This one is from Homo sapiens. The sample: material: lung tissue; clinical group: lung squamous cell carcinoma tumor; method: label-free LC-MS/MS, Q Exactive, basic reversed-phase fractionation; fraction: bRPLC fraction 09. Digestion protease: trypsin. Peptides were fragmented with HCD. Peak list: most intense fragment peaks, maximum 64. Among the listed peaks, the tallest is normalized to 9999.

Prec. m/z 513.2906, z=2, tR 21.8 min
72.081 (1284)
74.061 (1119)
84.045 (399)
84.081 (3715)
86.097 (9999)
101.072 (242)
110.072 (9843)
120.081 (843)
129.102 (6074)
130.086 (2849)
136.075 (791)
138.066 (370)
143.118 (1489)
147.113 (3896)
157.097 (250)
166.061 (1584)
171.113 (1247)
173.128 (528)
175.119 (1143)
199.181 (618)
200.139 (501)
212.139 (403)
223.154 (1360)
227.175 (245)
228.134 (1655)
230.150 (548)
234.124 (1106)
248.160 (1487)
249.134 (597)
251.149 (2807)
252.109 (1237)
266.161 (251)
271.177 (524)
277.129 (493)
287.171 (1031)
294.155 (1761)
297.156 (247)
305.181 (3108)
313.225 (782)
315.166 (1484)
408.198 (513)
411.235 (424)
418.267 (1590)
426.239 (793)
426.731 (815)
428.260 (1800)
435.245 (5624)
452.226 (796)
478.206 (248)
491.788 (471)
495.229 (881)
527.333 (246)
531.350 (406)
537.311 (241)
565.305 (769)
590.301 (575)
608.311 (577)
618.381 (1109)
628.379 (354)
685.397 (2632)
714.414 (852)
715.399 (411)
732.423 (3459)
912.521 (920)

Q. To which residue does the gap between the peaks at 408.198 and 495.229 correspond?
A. Spacing 87.031 -> serine (S), residue mass 87.032.

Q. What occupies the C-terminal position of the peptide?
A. Lysine (K)

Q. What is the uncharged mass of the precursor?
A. From (m/z − 1.00728) × 2 we get 1024.567 Da.

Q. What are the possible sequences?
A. [+43.0058]-LHNSLIGTK
How sure: 0.99
Not ruled out: none close

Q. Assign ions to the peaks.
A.
| m/z | ion |
|---|---|
| 74.061 | immonium T |
| 84.081 | immonium K-17 |
| 86.097 | immonium L/I |
| 110.072 | immonium H |
| 129.102 | a1 |
| 130.086 | y1-17 |
| 143.118 | int(IG-28) |
| 147.113 | y1 |
| 157.097 | b1 |
| 171.113 | int(IG) |
| 199.181 | int(LI-28) |
| 227.175 | int(LI) |
| 230.150 | y2-18 |
| 248.160 | y2 |
| 252.109 | int(HN) |
| 266.161 | a2 |
| 287.171 | y3-18 |
| 294.155 | b2 |
| 297.156 | int(NSL-18) |
| 305.181 | y3 |
| 315.166 | int(NSL) |
| 408.198 | b3 |
| 418.267 | y4 |
| 426.239 | y8-18^2 |
| 426.731 | y8-17^2 |
| 435.245 | y8^2 |
| 452.226 | int(HNSL) |
| 478.206 | b4-17 |
| 495.229 | b4 |
| 531.350 | y5 |
| 590.301 | b5-18 |
| 608.311 | b5 |
| 618.381 | y6 |
| 714.414 | y7-18 |
| 715.399 | y7-17 |
| 732.423 | y7 |

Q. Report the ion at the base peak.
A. The peak at m/z 86.097 is immonium L/I: the immonium ion of leucine or isoleucine.

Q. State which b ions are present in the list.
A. b1, b2, b3, b4 and b5.

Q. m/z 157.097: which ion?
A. What appears at m/z 157.097 is b1, namely the first residue (L), charge 1+.

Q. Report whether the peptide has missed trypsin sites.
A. No missed cleavages.